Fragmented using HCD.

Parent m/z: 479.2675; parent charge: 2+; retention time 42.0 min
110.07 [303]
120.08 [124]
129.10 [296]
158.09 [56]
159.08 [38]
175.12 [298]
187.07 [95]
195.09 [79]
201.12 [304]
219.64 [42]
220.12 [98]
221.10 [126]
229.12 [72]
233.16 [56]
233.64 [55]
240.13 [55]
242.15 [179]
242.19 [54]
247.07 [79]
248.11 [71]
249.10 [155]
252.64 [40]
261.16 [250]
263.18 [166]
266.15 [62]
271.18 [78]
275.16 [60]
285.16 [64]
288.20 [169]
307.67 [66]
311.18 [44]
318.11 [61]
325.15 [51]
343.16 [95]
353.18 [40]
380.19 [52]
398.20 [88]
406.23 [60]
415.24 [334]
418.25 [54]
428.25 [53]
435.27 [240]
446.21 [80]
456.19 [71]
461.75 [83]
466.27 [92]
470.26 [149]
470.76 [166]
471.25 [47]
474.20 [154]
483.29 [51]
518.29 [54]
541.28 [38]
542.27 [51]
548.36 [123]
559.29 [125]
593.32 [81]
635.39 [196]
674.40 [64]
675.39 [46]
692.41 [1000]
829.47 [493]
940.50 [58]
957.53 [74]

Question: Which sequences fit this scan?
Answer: {"QHGSLFLR": "99%"}

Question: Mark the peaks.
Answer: 175.12 is y1 | 288.20 is y2 | 435.27 is y3 | 548.36 is y4 | 635.39 is y5 | 692.41 is y6 | 829.47 is y7 | 415.24 is y7²⁺ | 158.09 is y1-NH3 | 271.18 is y2-NH3 | 418.25 is y3-NH3 | 674.40 is y6-H2O | 406.23 is y7-H2O²⁺ | 248.11 is b2-H2O | 249.10 is b2-NH3 | 470.26 is precursor-H2O²⁺ | 470.76 is precursor-NH3²⁺ | 957.53 is precursor | 195.09 is int. HG | 201.12 is int. SL | 233.16 is int. LF-CO | 261.16 is int. LF | 110.07 is immonium H | 120.08 is immonium F

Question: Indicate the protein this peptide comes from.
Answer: L-lactate dehydrogenase A chain (LDHA, P00338), residues 66 to 73.

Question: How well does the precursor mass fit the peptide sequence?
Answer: theoretical_mz=479.2669; error=+1.3 ppm.

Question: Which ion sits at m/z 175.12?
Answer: m/z 175.12: y1, the last residue (R), charge 1+.

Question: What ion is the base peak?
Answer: The peak at m/z 692.41 is the ion y6, which here means the last 6 residues (GSLFLR), charge 1+.